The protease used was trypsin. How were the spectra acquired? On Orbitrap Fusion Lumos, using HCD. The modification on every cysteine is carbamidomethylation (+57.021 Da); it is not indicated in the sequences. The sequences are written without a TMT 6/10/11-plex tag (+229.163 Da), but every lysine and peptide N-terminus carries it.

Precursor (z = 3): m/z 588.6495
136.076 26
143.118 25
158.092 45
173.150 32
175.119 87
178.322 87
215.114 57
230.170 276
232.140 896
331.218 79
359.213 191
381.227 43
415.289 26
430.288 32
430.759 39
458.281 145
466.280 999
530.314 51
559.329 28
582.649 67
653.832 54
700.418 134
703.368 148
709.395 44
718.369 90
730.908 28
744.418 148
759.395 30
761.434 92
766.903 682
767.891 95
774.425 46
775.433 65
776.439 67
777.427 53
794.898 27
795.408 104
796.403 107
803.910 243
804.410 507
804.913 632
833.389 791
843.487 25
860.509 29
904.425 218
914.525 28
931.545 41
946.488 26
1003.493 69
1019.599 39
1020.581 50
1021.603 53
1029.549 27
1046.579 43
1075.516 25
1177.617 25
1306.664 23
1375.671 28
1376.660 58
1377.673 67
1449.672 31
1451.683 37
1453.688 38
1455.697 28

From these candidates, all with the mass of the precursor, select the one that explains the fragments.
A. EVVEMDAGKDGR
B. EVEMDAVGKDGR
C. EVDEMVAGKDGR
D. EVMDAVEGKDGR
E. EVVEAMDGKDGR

B.

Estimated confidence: 0.99
Assignments: y(7)++ = 466.28; y(2) = 232.14; b(5) = 833.39; b(10)++ = 766.90; tag ion = 230.17; b(6) = 904.43; b(1) = 359.21; y(11)++ = 703.37; y(5)-NH3 = 744.42; b(2) = 458.28; b(11)++ = 795.41; y(5) = 761.43; b(4) = 718.37; y(1) = 175.12; a(1) = 331.22; b(7) = 1003.49; prec-H2O+++ = 582.65; y(2)-NH3 = 215.11; y(10)++ = 653.83; int GKD = 530.31; y(1)-NH3 = 158.09; b(9)++ = 709.40; y(8) = 1046.58; y(5)++ = 381.23; y(7) = 931.55; y(6)++ = 430.76; a(2) = 430.29; y(6) = 860.51; y(7)-NH3 = 914.53; a(3) = 559.33; y(8)-NH3 = 1029.55; int GK = 415.29; y(9) = 1177.62; y(6)-NH3 = 843.49; y(10) = 1306.66